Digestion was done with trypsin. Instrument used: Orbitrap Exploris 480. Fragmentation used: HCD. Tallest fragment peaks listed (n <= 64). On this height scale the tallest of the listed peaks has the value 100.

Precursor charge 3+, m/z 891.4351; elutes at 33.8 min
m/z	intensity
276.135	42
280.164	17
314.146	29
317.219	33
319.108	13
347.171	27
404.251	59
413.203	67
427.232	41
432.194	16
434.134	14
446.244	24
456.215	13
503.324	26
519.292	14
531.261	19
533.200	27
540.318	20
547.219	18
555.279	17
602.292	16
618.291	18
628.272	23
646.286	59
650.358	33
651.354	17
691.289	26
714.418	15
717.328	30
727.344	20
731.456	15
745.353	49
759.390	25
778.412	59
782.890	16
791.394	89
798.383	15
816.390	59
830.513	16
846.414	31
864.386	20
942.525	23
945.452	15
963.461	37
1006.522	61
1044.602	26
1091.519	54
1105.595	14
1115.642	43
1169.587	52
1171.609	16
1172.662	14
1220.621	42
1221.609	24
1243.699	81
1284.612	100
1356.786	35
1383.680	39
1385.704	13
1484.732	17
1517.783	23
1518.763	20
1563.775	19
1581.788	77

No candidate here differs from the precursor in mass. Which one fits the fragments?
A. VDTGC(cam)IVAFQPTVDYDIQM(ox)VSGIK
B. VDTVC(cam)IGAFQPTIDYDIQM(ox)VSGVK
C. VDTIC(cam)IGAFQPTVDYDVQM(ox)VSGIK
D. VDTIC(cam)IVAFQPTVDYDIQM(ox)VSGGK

Answer: A
Match counts for b and y ions: 18 for A, 8 for B, 5 for C and 0 for D.

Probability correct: 0.99
Fragment ions: 276.14 internal FQ; 317.22 y(3); 319.11 internal TGC(cam); 347.17 internal AFQ; 404.25 y(4); 413.20 internal PTVD; 432.19 internal TGC(cam)I; 434.13 internal DTGC(cam); 503.32 y(5); 533.20 b(5); 618.29 a(6); 628.27 b(6)-H2O; 646.29 b(6); 650.36 y(6); 691.29 internal PTVDYD; 714.42 y(7)-CH4SO; 727.34 b(7)-H2O; 745.35 b(7); 778.41 y(7); 782.89 y(14)-NH3++; 791.39 y(14)++; 798.38 b(8)-H2O; 816.39 b(8); 846.41 y(15)-H2O++; 942.53 y(9)-CH4SO; 945.45 b(9)-H2O; 963.46 b(9); 1006.52 y(9); 1091.52 b(10); 1105.60 y(10)-CH4SO; 1169.59 y(10); 1220.62 y(11)-CH4SO; 1284.61 y(11); 1383.68 y(12); 1484.73 y(13); 1517.78 y(14)-CH4SO; 1563.78 y(14)-H2O; 1581.79 y(14)